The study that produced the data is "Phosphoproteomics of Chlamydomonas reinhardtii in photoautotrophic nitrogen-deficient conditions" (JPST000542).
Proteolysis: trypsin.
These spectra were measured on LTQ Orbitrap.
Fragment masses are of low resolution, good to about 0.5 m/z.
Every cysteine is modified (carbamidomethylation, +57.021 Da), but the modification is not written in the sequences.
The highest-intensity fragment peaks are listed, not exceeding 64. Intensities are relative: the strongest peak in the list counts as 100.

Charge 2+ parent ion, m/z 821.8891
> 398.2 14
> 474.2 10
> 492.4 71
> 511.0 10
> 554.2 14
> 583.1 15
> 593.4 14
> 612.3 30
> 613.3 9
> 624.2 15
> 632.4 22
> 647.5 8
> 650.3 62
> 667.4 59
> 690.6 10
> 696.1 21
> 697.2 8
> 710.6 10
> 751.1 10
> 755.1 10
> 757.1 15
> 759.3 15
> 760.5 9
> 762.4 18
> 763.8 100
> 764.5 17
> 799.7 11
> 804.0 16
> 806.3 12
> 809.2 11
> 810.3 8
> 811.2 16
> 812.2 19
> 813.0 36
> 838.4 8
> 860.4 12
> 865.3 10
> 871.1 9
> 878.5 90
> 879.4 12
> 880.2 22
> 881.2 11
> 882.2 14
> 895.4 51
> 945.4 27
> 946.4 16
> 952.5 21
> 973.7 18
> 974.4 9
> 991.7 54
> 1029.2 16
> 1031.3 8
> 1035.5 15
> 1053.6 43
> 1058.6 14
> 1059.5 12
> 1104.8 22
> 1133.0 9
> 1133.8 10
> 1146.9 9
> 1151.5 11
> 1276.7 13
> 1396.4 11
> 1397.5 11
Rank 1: AS[Phospho]QGDLIDLGTPTFK [99%]
Formula: C69H112N17O27P
Precursor error: -0.9 ppm
Explained intensity: 54%
Bond coverage: 8 of 14
Measured neutral mass: 1641.764 Da
Stretches of unproven order: A1-Q3, G4-D5, P12-K15
Identified fragments:
  492.4 y4
  593.4 y5
  650.3 y6
  763.8 y7
  878.5 y8
  991.7 y9
  1104.8 y10
  1276.7 y12
  1151.5 b11
  474.2 y4-H2O
  632.4 y6-H2O
  554.2 b6-H3PO4
  667.4 b7-H3PO4
  895.4 b9-H3PO4
  952.5 b10-H3PO4
  1053.6 b11-H3PO4
  813.0 precursor-H2O++
  879.4 y8 M+1